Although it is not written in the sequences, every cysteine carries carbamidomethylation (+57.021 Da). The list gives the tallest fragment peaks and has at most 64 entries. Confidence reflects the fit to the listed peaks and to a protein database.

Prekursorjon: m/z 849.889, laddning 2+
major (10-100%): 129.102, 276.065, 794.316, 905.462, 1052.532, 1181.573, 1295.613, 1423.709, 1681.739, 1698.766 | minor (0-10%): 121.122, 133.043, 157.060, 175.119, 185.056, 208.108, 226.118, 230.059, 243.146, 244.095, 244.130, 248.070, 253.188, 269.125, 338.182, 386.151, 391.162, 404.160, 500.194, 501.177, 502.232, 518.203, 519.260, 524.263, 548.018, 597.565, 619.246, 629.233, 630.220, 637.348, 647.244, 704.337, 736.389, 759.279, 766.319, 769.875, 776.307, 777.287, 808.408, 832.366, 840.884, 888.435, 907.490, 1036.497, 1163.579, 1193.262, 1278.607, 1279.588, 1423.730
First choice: CDKNEFPGNLWYR (confidence 99%)
Mods: only the fixed ones
Formula: C76H107N21O22S
Backbone bonds with an ion: 11 of 12
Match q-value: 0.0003
Observed mass: 1697.763 Da
Order not shown by the fragments: G8-N9
Annotated peaks:
* 133.043 = a1
* 175.119 = y1
* 243.146 = int. KN
* 244.130 = int. DK
* 248.070 = a2
* 269.125 = int. PGN
* 276.065 = b2
* 338.182 = y2
* 386.151 = b3-18
* 391.162 = int. NEF
* 404.160 = b3
* 500.194 = b4-18
* 501.177 = b4-17
* 518.203 = b4
* 524.263 = y3
* 619.246 = a5
* 629.233 = b5-18
* 630.220 = b5-17
* 637.348 = y4
* 647.244 = b5
* 766.319 = a6
* 769.875 = y12^2+
* 776.307 = b6-18
* 777.287 = b6-17
* 794.316 = b6
* 808.408 = y6
* 840.884 = precursor-18^2+
* 888.435 = y7-17
* 905.462 = y7
* 1052.532 = y8
* 1181.573 = y9
* 1295.613 = y10
* 1423.709 = y11
* 1698.766 = precursor

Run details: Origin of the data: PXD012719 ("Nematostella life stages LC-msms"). The sample was taken from Nematostella vectensis. Digestion of the proteins employed trypsin. The instrument was Q Exactive. The peak lists were processed by MaxQuant, which moves fragments of known charge to their 1+ m/z.